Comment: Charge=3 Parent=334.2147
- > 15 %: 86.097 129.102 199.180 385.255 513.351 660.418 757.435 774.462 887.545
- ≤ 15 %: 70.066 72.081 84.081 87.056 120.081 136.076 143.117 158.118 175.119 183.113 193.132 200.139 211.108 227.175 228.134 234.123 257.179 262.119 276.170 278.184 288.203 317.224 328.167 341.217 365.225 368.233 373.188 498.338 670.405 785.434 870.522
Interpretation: LLNFKPLR - 0.99
Mods: none | Elemental formula: C48H81N13O10 | Theoretical neutral mass: 999.6229 Da | Share of listed intensity explained: 88% | Bonds covered: 7 of 7 | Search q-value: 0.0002 | Measured neutral mass: 999.622 Da
Identified fragments: y1 at 175.119, y2 at 288.203, y3 at 385.255, y3^2 at 193.132, y4 at 513.351, y4^2 at 257.179, y5 at 660.418, y6 at 774.462, y7 at 887.545, b2 at 227.175, b3 at 341.217, y3-17 at 368.233, y6-17 at 757.435, y7-17 at 870.522, a2 at 199.180, int. LN-28 at 200.139, int. LN at 228.134, int. NF-28 at 234.123, int. NF at 262.119, int. FK at 276.170, immonium P at 70.066, immonium K-17 at 84.081, immonium L/I at 86.097, immonium N at 87.056, immonium F at 120.081

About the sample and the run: Derived from Arabidopsis thaliana. Experimental condition: strain: Col-0; material: root; treatment: biotin 150 µM, 1 h; extract: streptavidin pull-down of biotinylated proteins. The enzyme used for digestion was trypsin. Instrument: Q Exactive HF. Fragments with a clear isotope pattern were recalculated as singly charged ions.